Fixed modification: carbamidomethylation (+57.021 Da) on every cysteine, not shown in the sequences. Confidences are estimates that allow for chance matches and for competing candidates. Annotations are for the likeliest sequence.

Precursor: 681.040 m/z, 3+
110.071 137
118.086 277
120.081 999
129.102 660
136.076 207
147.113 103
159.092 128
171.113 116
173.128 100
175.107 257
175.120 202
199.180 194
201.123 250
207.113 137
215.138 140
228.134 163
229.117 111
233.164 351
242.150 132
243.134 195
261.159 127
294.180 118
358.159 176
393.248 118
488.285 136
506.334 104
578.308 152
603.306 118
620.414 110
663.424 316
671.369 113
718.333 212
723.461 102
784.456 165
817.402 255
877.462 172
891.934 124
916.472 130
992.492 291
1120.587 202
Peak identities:
* 118.09 = y(1)
* 175.11 = y(2)
* 242.15 = b(2)
* 671.37 = b(6)
* 784.46 = b(7)
* 877.46 = b(15)++
Peptide candidates:
#1 IQKETALLQELEDLELGV, very likely
Modified residues: none; Elemental formula: C90H153N21O32; Explained intensity: 14%; Bonds covered: 6 of 17; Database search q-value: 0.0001; Protein match: Eukaryotic translation initiation factor 2A (Eif2a, Q8BJW6); Location: 564-581; Taxon: Mus musculus; Precursor neutral mass: 2040.098 Da

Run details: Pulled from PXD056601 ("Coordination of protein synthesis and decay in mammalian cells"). The sample was taken from Mus musculus. Cleaved with trypsin. The peptide ions were fragmented by HCD; the mass spectrometer was Orbitrap Exploris 480.